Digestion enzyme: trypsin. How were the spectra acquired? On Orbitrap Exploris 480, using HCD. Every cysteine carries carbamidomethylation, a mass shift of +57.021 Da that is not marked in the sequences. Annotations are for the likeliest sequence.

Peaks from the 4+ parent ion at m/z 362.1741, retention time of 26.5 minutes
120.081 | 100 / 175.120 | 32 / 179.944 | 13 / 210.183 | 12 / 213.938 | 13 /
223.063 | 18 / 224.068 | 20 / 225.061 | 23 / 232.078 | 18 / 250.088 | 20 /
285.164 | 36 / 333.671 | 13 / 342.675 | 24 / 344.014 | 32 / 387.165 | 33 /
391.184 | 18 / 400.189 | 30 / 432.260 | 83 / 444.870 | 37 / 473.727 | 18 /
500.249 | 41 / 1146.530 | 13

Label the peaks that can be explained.
175.120 y1 +R | 432.260 y4 +GSL | 285.164 y5^2 +H | 342.675 y6^2 +D | 400.189 y7^2 +D | 473.727 y8^2 +F | 444.870 y11^3 +RDD | 500.249 b4 | 333.671 y6-H2O^2 | 391.184 y7-H2O^2 | 387.165 internal RDD | 120.081 imm. F

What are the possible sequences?
#1 IRDDFDDHGSLR, firm